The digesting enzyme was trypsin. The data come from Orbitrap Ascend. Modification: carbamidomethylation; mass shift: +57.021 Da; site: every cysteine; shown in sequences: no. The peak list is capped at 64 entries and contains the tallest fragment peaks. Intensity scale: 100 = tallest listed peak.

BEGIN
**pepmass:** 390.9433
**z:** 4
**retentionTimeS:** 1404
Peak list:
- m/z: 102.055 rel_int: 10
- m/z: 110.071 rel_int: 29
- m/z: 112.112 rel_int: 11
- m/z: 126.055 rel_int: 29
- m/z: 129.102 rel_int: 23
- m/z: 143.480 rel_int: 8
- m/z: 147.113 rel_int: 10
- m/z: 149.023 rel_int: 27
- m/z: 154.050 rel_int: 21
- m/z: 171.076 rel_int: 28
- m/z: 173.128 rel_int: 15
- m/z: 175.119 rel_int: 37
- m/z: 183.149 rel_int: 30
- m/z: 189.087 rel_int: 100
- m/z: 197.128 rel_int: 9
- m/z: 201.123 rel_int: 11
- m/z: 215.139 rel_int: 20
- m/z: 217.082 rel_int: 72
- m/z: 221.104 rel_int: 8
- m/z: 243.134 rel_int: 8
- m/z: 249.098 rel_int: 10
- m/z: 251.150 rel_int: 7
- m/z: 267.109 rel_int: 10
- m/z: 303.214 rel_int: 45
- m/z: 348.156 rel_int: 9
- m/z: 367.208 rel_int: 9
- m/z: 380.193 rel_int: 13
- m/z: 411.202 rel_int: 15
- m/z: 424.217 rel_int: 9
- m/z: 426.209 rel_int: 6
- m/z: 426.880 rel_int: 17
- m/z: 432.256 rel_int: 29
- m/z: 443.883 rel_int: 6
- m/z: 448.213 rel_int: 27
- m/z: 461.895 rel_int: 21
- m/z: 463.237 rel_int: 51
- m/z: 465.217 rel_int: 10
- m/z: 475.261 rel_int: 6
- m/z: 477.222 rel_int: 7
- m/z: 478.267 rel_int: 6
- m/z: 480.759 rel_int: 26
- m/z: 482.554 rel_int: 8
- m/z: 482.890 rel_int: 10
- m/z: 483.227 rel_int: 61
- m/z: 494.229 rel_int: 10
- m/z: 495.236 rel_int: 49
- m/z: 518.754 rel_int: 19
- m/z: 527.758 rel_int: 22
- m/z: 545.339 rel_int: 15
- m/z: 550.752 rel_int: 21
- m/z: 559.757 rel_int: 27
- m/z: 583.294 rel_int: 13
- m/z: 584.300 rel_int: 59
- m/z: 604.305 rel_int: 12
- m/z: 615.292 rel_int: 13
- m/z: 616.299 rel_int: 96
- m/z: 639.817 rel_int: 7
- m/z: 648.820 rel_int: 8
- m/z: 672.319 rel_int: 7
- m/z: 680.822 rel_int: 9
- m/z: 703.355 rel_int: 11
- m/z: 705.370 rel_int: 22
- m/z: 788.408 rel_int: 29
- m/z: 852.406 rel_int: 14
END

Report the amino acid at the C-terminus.
The residue is arginine (R).

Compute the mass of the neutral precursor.
1559.744 Da; that is (m/z − 1.00728) times 4.

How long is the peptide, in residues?
Length: 12 residues.

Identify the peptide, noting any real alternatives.
LSELEHM(+15.99)CLEKR, 99%

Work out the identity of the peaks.
immonium E: 102.055
immonium H: 110.071
a2: 173.128
y1: 175.119
b2: 201.123
y2: 303.214
internal LEH: 380.193
y9^3: 411.202
y3: 432.256
y7-CH4SO^2: 463.237
y11^3: 483.227
y7^2: 495.236
y8-CH4SO^2: 527.758
y4: 545.339
y8-H2O^2: 550.752
y8^2: 559.757
y9-CH4SO^2: 584.300
y9^2: 616.299
y10-CH4SO^2: 648.820
y10^2: 680.822
y5: 705.370
y6-CH4SO: 788.408
y6: 852.406

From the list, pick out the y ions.
y1, y2, y3, y4, y5, y6, y7, y8, y9, y10 and y11.

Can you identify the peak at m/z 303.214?
That's y2 at m/z 303.214, in other words the last 2 residues (KR), charge 1+.

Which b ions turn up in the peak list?
b2.